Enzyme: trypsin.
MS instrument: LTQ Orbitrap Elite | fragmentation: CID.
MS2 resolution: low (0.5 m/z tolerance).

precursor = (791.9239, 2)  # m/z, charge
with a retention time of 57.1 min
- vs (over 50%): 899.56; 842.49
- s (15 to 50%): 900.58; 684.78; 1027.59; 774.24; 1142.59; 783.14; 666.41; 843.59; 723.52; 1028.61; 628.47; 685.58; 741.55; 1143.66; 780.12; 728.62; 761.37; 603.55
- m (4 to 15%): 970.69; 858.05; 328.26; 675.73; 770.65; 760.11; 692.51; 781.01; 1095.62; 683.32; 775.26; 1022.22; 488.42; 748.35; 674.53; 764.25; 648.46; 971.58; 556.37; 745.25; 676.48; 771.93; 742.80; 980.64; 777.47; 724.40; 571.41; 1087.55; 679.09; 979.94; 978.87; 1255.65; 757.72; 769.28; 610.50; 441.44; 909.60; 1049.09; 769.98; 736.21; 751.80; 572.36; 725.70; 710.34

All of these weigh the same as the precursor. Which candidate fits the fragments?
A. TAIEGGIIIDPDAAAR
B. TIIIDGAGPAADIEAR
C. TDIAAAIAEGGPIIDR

TIIIDGAGPAADIEAR, candidate B.

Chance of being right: 99%
Peaks accounted for:
488.42 y4
603.55 y5
674.53 y6
745.25 y7
842.49 y8
899.56 y9
970.69 y10
1027.59 y11
1142.59 y12
1255.65 y13
628.47 y13^2
328.26 b3
441.44 b4
556.37 b5
741.55 b8
909.60 b10
980.64 b11
1095.62 b12
666.41 b7-H2O
723.52 b8-H2O
684.78 y14^2 or b7
783.14 parent-H2O^2
724.40 b8-H2O iso1
843.59 y8 iso1
900.58 y9 iso1
971.58 y10 iso1
1028.61 y11 iso1
1143.66 y12 iso1